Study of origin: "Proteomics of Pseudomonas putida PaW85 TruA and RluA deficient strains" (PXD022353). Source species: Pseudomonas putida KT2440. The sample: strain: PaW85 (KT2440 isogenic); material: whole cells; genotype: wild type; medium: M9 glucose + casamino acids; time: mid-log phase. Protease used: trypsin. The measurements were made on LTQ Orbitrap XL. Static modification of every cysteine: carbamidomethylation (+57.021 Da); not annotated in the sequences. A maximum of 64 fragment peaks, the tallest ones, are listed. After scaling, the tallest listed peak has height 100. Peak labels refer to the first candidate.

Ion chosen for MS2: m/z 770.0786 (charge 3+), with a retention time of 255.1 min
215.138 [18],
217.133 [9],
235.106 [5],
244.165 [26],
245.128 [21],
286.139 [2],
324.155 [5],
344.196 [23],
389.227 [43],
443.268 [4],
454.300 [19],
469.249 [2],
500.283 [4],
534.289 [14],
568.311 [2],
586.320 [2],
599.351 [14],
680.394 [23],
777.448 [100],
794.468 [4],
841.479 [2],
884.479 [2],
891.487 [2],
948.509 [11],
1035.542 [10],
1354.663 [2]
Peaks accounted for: 244.165 (y2 +PK), 454.300 (y4 +PL), 680.394 (y6 +PE), 777.448 (y7 +P), 389.227 (y7++), 891.487 (y8 +N), 948.509 (y9 +G), 1035.542 (y10 +S), 1354.663 (y13 +GDF), 586.320 (b5), 841.479 (b8 +VGV), 568.311 (b5-H2O), 215.138 (a2), 217.133 (internal PF-CO), 235.106 (internal FS), 245.128 (internal PF), 286.139 (internal LGD), 324.155 (internal PPE), 344.196 (internal PFV), 500.283 (internal PFVVG), 534.289 (internal PPEPL), 599.351 (internal PFVVGV)
Candidate peptides:
  ELPFVVGVLGDFSGNPPEPLPK 90%
Theoretical neutral mass: 2307.2151 Da
Precursor mass error: -0.5 ppm
Share of listed intensity explained: 97%
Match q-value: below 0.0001
Observed mass: 2307.214 Da
Residues whose order the peaks leave open: E1-V5, V6-V8, G10-F12, P17-E18, P19-L20, P21-K22